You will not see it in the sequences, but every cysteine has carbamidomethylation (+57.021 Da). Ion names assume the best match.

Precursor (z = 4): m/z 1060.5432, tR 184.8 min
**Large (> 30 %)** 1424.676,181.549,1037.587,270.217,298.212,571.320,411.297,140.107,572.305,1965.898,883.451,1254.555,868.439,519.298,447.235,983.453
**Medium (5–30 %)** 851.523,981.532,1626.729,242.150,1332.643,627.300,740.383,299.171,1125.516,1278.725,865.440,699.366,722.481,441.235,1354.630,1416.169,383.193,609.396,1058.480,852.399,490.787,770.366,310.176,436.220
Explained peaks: [(310.176, "y2 +YK"), (447.235, "y3 +H"), (852.399, "y6 +NYQ"), (1125.516, "y8 +CL"), (1254.555, "y9 +E"), (1626.729, "y13"), (1965.898, "y16 +PLE"), (983.453, "y16^2"), (1332.643, "y23^2"), (298.212, "b2 +K[Propionyl]I"), (411.297, "b3 +I"), (609.396, "b5 +PT"), (722.481, "b6 +L"), (851.523, "b7 +E"), (490.787, "b8^2 +E"), (1037.587, "b9 +G"), (519.298, "b9^2"), (1278.725, "b11 +LQ"), (1416.169, "y25-NH3^2"), (270.217, "a2"), (242.150, "internal LQ"), (299.171, "internal GLQ"), (383.193, "internal PSPT"), (441.235, "internal PTLE"), (627.300, "internal PTLEEG")]
Potential peptides:
  K[Propionyl]IIPTLEEGLQLPSPTATSQLPLESDAVECLNYQHYK	very low
  [Propionyl]-KIIPTLEEGLQLPSPTATSQLPLESDAVECLNYQHYK	very low
Neutral mass: 4238.144 Da

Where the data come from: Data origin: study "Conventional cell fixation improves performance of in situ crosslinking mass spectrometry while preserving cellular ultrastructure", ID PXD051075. The study covers Escherichia coli and Homo sapiens. Conditions of this sample: strain: A549; material: cells; treatment: 4% formaldehyde fixation; dose: 1 mM labeling reagent; time: 30 min labeling; medium: Ham's F-12K with 10% FBS. Protein cleavage by trypsin. Acquisition details: instrument Orbitrap Eclipse, fragmentation HCD.